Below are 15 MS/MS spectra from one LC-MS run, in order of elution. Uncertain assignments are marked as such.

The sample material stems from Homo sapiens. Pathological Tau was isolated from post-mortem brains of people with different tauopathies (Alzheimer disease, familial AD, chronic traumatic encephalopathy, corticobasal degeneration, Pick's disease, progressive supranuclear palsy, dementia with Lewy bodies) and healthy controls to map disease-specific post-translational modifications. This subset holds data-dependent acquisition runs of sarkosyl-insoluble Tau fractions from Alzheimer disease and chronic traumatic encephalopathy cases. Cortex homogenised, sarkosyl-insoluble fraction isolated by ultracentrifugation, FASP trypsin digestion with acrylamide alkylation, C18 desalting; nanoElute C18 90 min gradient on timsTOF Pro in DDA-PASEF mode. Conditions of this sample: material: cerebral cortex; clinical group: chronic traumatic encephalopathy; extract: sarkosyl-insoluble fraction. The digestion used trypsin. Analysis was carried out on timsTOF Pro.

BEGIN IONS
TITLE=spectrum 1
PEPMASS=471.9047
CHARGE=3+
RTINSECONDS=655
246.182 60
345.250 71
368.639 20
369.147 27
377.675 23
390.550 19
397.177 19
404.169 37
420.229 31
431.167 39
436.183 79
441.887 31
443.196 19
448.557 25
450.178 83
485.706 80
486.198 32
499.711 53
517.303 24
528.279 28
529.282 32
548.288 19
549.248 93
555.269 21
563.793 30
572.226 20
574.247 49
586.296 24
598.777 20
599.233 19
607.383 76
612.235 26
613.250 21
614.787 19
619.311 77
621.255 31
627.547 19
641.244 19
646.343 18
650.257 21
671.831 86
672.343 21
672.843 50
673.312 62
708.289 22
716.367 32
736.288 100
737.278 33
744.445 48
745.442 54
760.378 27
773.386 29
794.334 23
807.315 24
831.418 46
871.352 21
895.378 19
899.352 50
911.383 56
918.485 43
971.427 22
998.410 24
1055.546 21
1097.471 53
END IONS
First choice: ASEAHC(+71.04)HYVVVK - 0.99
What each peak is: 246.18 -> y2, 345.25 -> y3, 404.17 -> b7 2+, 528.28 -> y8 2+, 563.79 -> y9 2+, 574.25 -> internal-C(+71.04)HYV, 607.38 -> y5, 612.24 -> internal-HC(+71.04)HY, 619.31 -> y10-H2O 2+, 671.83 -> y11 2+, 744.45 -> y6, 807.32 -> b7, 918.49 -> y7, 1055.55 -> y8

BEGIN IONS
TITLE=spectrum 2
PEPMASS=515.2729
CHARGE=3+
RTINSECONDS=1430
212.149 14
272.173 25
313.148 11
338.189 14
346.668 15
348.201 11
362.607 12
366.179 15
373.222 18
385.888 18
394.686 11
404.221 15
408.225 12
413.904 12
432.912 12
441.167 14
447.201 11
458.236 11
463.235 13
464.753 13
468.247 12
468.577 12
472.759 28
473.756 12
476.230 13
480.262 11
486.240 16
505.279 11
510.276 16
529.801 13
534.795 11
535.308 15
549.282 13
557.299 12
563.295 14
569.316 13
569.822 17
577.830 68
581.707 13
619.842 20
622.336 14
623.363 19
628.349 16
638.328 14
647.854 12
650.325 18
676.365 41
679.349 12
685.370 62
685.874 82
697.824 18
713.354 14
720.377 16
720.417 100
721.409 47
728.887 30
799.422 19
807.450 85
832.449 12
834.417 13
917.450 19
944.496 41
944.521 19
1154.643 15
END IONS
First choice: SSGGTPLHSPLHTPR - 0.99
What each peak is: 272.17 -> y2, 313.15 -> internal-GGTP, 348.20 -> internal-PLH, 373.22 -> y3, 404.22 -> y7 2+, 472.76 -> y8 2+, 510.28 -> y4, 569.32 -> y10-NH3 2+, 569.82 -> y10-NH3 2+ isotope, 577.83 -> y10 2+, 619.84 -> y11-NH3 2+, 623.36 -> y5, 628.35 -> y11 2+, 647.85 -> y12-H2O 2+, 676.37 -> y13-H2O 2+, 685.37 -> y13 2+, 685.87 -> y13 2+ isotope, 720.38 -> y14-NH3 2+, 720.42 -> y6, 728.89 -> y14 2+, 807.45 -> y7, 944.50 -> y8, 1154.64 -> y10

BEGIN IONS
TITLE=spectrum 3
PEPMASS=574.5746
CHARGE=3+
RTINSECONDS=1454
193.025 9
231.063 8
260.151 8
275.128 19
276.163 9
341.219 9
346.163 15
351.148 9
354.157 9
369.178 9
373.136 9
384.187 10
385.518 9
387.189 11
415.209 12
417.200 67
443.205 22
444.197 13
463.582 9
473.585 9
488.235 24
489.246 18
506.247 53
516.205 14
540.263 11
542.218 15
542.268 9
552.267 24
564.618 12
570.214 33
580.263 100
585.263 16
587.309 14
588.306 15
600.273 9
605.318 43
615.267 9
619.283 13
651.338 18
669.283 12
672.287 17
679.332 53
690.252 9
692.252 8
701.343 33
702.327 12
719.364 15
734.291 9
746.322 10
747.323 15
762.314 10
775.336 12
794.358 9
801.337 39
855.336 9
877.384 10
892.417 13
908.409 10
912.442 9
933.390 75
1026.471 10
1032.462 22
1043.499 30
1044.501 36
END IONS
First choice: C(+71.04)GFC(+71.04)HVGEEENEAR - 0.90
What each peak is: 351.15 -> a3, 489.25 -> y4, 585.26 -> y10 2+, 600.27 -> y5-H2O, 672.29 -> y11 2+, 690.25 -> b5, 747.32 -> y6, 933.39 -> y8, 1032.46 -> y9

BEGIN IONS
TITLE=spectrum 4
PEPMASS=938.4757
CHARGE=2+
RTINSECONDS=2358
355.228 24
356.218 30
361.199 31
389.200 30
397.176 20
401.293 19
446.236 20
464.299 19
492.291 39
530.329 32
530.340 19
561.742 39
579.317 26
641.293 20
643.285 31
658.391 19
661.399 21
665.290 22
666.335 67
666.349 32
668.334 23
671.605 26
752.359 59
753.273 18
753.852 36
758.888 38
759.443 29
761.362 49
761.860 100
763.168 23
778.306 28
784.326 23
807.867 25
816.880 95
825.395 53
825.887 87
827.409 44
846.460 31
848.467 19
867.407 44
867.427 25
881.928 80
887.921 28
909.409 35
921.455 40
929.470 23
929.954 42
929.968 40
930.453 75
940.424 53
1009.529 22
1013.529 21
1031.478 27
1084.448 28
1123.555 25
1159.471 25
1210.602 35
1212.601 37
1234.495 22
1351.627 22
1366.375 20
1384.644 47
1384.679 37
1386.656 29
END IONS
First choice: IIQHC(+71.04)SNYSTQELLR - 0.99
What each peak is: 355.23 -> b3, 356.22 -> internal-ELL, 401.29 -> y3, 464.30 -> a4, 492.29 -> b4, 530.33 -> y4, 658.39 -> y5, 665.29 -> b11-NH3 2+, 666.34 -> b5, 752.36 -> y12-H2O 2+, 759.44 -> y6, 761.36 -> y12 2+, 816.88 -> y13-NH3 2+, 825.40 -> y13 2+, 846.46 -> y7, 867.41 -> b7, 881.93 -> y14 2+, 929.47 -> precursor-H2O 2+, 929.95 -> precursor-NH3 2+, 929.97 -> precursor-H2O 2+ isotope, 930.45 -> precursor-NH3 2+ isotope, 1009.53 -> y8, 1123.56 -> y9, 1210.60 -> y10, 1384.64 -> y11

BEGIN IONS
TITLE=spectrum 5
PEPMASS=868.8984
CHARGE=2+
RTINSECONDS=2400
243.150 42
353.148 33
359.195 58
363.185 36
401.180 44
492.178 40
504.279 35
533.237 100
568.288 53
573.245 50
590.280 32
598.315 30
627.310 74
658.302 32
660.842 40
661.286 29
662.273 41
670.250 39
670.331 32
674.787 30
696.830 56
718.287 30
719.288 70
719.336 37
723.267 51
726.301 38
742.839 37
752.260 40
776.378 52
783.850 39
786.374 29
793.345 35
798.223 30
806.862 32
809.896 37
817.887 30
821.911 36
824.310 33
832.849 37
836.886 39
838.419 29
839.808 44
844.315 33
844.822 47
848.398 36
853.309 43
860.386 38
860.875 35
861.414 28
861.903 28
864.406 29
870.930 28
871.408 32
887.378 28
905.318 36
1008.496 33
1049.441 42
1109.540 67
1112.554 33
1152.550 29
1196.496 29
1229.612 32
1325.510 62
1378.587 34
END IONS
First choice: GLIQEM(+15.99)SGDASVC(+71.04)PDK - 0.90
What each peak is: 359.20 -> y3, 492.18 -> internal-QEM(+15.99)S, 533.24 -> y4, 670.33 -> b6-H2O, 718.29 -> y13-H2O 2+, 719.34 -> y6, 783.85 -> y14 2+, 860.39 -> precursor-NH3 2+, 887.38 -> y8-H2O, 1049.44 -> y10, 1196.50 -> y11, 1325.51 -> y12, 1378.59 -> b13

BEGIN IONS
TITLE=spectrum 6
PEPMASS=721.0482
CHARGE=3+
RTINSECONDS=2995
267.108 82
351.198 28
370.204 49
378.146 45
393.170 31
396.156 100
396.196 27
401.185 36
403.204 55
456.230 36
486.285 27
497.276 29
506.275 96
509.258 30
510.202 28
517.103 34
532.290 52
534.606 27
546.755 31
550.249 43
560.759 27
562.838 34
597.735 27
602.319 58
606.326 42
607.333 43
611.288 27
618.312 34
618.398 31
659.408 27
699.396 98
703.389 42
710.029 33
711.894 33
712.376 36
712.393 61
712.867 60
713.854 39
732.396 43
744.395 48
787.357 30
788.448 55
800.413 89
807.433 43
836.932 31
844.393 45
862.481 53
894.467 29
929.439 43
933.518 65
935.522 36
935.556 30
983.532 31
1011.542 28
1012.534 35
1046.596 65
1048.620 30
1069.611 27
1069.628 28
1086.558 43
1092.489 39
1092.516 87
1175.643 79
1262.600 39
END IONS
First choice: HHITPLLSAVYEGHVSC(+71.04)VK - 0.90
What each peak is: 370.20 -> b3-H2O, 403.20 -> y3-NH3, 456.23 -> y8-H2O 2+, 546.76 -> y9 2+, 606.33 -> y5, 699.40 -> b6, 800.41 -> y7, 836.93 -> y15 2+, 929.44 -> y8, 1012.53 -> y18 2+, 1069.61 -> b10, 1092.52 -> y9, 1262.60 -> y11

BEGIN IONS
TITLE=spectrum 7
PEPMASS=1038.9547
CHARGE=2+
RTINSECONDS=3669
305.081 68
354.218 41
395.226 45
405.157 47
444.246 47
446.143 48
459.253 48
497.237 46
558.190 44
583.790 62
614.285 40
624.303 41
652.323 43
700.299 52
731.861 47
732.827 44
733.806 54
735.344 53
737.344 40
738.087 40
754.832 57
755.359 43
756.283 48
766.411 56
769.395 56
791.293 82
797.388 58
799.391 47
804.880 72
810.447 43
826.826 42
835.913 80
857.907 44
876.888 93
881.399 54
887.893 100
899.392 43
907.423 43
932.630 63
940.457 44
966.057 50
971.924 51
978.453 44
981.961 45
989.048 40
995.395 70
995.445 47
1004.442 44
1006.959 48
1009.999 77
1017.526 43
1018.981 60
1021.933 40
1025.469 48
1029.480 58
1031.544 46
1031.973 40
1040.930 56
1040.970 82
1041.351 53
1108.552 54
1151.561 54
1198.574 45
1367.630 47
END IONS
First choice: GASSPDM(+15.99)EPSYGGGLFDM(+15.99)VK - 0.60; or something unlisted - 0.40
What each peak is: 444.25 -> y4-CH4SO, 791.29 -> b8, 887.89 -> y16 2+

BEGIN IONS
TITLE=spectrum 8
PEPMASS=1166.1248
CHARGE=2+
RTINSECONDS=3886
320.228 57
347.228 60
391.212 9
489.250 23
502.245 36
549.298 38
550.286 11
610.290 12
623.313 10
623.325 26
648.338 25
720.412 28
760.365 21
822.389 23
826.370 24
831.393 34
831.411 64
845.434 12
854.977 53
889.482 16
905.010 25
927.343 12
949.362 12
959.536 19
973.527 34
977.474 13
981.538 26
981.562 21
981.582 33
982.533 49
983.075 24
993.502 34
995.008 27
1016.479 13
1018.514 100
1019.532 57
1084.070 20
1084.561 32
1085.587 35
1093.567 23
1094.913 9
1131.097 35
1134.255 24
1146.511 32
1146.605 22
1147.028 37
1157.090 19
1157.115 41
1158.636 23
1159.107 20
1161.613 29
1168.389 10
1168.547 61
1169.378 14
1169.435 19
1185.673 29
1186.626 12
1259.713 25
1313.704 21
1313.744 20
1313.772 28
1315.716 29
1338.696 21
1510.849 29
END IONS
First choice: (+42.01)-AGAQPGVHALQLKPVC(+71.04)VSDSLK - 0.90
What each peak is: 347.23 -> y3, 549.30 -> y5, 623.31 -> b7, 760.37 -> b8, 822.39 -> y7, 831.41 -> b9, 854.98 -> y15 2+, 981.54 -> y18 2+, 1018.51 -> y9, 1084.07 -> b21-H2O 2+, 1084.56 -> b21-NH3 2+, 1146.61 -> y10, 1157.12 -> precursor-H2O 2+, 1259.71 -> y11, 1313.74 -> b13

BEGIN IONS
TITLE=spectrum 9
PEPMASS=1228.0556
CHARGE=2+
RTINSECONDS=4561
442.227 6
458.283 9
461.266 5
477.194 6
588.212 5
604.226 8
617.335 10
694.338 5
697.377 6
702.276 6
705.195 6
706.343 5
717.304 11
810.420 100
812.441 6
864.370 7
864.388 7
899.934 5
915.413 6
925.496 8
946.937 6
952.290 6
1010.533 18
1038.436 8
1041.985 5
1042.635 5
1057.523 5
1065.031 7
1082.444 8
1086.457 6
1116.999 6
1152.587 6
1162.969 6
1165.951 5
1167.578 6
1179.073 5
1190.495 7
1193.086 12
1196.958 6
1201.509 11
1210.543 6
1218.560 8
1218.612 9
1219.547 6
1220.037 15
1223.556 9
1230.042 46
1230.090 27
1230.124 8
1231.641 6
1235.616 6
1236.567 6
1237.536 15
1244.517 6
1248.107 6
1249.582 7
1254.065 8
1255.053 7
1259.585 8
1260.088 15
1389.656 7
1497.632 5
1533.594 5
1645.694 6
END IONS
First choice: WDC(+71.04)QLFDSYSESLPANQQPR - 0.90
What each peak is: 604.23 -> b4, 717.30 -> b5, 810.42 -> y7, 864.37 -> b6, 1010.53 -> y9, 1219.55 -> precursor-NH3 2+, 1220.04 -> precursor-NH3 2+ isotope, 1389.66 -> y12, 1645.69 -> b13

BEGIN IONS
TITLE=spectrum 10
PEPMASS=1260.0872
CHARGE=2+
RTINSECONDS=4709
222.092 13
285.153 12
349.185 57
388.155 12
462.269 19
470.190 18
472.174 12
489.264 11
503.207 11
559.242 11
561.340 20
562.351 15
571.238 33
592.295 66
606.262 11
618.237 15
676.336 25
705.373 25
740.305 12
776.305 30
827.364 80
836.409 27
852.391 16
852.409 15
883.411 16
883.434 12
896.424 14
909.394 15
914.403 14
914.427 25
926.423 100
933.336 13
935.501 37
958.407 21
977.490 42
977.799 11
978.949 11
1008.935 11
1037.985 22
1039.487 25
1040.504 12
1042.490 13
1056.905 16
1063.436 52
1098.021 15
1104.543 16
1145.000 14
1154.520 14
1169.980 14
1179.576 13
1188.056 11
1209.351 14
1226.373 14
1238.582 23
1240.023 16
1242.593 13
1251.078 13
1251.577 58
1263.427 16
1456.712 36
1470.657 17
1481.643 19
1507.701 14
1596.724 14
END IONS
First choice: SGAGTEDSAC(+71.04)IPWAYYSTVDQVK - 0.90
What each peak is: 489.26 -> y4, 503.21 -> b6, 618.24 -> b7, 776.31 -> b9, 1063.44 -> b11, 1188.06 -> y21 2+, 1251.08 -> precursor-H2O 2+, 1456.71 -> y12
Looks chimeric with: TDLNPDNLQGGDDLDPNYVLSSR/2 at m/z 1259.58, with 349.19 -> y3, 462.27 -> y4, 883.41 -> b8, 1507.70 -> y14

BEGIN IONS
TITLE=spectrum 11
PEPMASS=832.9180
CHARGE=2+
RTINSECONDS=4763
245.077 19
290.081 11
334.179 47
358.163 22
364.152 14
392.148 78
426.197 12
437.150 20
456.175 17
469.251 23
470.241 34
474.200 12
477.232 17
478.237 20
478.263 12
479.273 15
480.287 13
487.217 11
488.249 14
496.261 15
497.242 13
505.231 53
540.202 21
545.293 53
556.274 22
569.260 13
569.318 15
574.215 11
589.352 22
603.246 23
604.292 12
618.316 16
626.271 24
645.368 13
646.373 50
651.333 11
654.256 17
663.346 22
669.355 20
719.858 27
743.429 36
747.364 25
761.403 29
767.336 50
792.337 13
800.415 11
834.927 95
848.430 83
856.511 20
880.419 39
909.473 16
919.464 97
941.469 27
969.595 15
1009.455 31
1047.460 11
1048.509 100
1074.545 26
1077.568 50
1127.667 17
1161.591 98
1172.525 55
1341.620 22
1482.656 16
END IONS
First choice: C(+71.04)DFTGTLIVVPDVSK - 0.90
What each peak is: 290.08 -> b2, 437.15 -> b3, 545.29 -> y5, 743.43 -> y7, 856.51 -> y8, 969.60 -> y9, 1127.67 -> y11
Looks chimeric with: FDEILEASDGIMVAR/2 at m/z 833.42, with 505.23 -> b4, 589.35 -> y5, 618.32 -> b5, 646.37 -> y6, 848.43 -> y8, 919.46 -> y9, 1048.51 -> y10, 1161.59 -> y11

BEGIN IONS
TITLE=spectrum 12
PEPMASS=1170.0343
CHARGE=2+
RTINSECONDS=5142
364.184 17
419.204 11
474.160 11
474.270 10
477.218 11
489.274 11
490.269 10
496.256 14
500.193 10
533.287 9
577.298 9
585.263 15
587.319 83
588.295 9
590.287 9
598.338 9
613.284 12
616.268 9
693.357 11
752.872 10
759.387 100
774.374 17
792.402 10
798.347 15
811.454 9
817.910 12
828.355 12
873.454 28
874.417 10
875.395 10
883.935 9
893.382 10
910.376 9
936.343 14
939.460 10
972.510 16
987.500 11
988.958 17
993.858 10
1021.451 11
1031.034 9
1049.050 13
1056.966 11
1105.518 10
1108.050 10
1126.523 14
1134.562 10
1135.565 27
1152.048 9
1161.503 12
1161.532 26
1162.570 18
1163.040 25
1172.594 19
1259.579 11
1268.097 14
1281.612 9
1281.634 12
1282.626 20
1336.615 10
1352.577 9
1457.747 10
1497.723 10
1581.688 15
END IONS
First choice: YSLYGSGNSEFFLDPESGELK - 0.90
What each peak is: 364.18 -> b3, 533.29 -> y5, 613.28 -> internal-PESGEL, 759.39 -> y7, 874.42 -> y8, 987.50 -> y9, 1134.56 -> y10, 1161.53 -> precursor-NH3 2+, 1281.63 -> y11, 1352.58 -> b12, 1497.72 -> y13

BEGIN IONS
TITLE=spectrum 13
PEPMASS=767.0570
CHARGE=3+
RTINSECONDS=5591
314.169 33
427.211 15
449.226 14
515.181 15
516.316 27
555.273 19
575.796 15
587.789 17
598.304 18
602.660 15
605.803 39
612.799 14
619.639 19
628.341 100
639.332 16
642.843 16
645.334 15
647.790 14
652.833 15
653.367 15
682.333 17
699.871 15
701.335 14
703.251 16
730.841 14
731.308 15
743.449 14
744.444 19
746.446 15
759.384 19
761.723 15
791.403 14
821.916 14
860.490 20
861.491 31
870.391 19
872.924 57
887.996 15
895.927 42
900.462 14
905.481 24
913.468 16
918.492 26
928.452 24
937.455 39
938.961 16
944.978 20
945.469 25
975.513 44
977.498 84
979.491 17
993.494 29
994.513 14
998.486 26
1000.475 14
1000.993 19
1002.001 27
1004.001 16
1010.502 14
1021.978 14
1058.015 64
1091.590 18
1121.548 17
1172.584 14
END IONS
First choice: AIELQPHFPDAYC(+71.04)NLANALK - 0.90
What each peak is: 314.17 -> b3, 516.32 -> y5, 682.33 -> y12 2+, 872.92 -> y15 2+, 900.46 -> y8-NH3, 993.49 -> y17 2+, 1058.02 -> y18 2+

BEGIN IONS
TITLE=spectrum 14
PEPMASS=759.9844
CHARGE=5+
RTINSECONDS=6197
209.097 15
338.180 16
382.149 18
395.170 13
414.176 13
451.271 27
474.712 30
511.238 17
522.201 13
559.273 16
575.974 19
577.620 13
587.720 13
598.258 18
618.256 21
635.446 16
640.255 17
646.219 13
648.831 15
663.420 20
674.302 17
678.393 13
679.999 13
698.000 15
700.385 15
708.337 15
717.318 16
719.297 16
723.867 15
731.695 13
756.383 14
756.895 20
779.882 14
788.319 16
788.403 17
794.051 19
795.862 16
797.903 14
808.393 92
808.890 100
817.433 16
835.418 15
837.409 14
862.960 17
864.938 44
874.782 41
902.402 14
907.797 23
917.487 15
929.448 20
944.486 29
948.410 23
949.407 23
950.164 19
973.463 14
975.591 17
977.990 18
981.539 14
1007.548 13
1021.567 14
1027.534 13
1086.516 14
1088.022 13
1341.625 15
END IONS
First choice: LTC(+71.04)NDTSAALLISHIVQSEIGDFDEALDREHLAK - 0.90
What each peak is: 338.18 -> internal-ISH, 451.27 -> y4-NH3, 618.26 -> b5, 648.83 -> y11 2+, 719.30 -> b6, 756.38 -> b14 2+, 779.88 -> y13 2+, 788.32 -> b7-H2O, 808.39 -> y14 2+, 808.89 -> y14 2+ isotope, 864.94 -> y15 2+, 874.78 -> y23 3+, 917.49 -> b17-H2O 2+, 929.45 -> y16 2+, 948.41 -> b9, 949.41 -> b9 isotope, 950.16 -> y25 3+, 981.54 -> y8, 1086.52 -> y19 2+

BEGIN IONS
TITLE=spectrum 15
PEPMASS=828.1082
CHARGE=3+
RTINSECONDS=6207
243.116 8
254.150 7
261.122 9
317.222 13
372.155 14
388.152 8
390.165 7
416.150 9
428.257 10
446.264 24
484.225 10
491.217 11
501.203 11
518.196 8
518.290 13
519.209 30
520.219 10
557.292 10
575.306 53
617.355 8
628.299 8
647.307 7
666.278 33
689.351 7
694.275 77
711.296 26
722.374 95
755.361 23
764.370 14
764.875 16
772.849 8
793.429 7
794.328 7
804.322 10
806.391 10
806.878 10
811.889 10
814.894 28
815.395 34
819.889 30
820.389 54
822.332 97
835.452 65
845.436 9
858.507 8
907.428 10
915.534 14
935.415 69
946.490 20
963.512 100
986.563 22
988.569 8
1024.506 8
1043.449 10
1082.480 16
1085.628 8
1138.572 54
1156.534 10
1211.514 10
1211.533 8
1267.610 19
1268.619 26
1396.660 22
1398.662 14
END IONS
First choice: AAVPAWEAVEMEIVAGQLVTEIR - 0.90
What each peak is: 518.29 -> y4, 617.36 -> y5, 835.45 -> y15-NH3 2+, 858.51 -> y7, 915.53 -> y8, 986.56 -> y9, 1024.51 -> b10, 1085.63 -> y10